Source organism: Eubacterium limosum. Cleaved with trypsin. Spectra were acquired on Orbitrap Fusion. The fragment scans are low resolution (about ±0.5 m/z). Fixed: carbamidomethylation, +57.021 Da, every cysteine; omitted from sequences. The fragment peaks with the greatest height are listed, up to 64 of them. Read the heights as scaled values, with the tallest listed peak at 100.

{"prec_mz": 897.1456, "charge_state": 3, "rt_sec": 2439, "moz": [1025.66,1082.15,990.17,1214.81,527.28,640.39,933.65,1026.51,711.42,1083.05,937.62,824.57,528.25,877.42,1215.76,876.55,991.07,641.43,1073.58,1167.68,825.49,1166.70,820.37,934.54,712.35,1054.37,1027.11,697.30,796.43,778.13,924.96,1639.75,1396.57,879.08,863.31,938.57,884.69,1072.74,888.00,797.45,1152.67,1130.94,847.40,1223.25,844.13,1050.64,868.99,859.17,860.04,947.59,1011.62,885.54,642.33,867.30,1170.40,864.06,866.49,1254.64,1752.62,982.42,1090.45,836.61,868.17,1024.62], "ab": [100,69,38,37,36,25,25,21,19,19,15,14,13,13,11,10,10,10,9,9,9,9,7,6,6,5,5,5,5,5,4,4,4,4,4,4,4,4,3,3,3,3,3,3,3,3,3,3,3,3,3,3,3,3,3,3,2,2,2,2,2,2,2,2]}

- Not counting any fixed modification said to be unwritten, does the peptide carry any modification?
  No reportable modification.

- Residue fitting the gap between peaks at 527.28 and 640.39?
  For a gap of 113.11, the match is leucine or isoleucine (L/I), with residue mass 113.08.

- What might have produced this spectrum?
  EDIPEIVEDEQVNEIIIALPSVPK
Certainty: confident, 99%
Close rivals: nothing close

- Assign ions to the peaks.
  527.28  y5
640.39  y6
711.42  y7
824.57  y8
937.62  y9
1050.64  y10
947.59  y17++
1166.70  y21++
1223.25  y22++
697.30  b6
796.43  b7
1396.57  b12
1639.75  b14
820.37  b14++
933.65  b16++
990.17  b17++
1025.66  b18++
1082.15  b19++
1214.81  b22-H2O++
528.25  y5 M+1
641.43  y6 M+1
712.35  y7 M+1